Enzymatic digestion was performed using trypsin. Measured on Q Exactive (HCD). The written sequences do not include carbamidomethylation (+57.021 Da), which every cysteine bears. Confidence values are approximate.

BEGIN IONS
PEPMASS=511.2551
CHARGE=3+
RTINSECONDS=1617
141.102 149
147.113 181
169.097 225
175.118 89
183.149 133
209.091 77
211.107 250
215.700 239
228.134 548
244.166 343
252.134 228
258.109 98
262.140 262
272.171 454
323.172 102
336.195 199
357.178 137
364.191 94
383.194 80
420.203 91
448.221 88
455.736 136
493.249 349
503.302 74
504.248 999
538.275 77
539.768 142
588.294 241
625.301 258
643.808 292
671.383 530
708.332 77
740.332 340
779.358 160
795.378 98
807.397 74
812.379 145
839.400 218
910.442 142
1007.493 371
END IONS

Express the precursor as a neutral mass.
By the relation M = (m/z − 1.00728) × 3, M is 1530.743 Da.

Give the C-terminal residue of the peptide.
Arginine (R).

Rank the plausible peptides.
VQEPAPAVDSHEPR
Confidence in the match: firm

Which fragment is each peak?
504.248 (y9(2+)), 228.134 (b2), 272.171 (y2), 1007.493 (y9), 740.332 (y6), 643.808 (y12-18(2+)), 625.301 (y5), 211.107 (b2-17), 588.294 (y11(2+)), 169.097 (int. PA), 839.400 (y7), 141.102 (int. PA-28), 539.768 (y10(2+)), 910.442 (y8), 357.178 (b3), 258.109 (int. QE), 420.203 (y7(2+)), 175.118 (y1), 383.194 (int. PAVD), 538.275 (y4), 708.332 (y13-17(2+))

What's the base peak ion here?
What appears at m/z 504.248 is y9(2+), namely the last 9 residues (PAVDSHEPR), charge 2+.

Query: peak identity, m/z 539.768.
Peak m/z 539.768 -> y10(2+): the last 10 residues (APAVDSHEPR), charge 2+.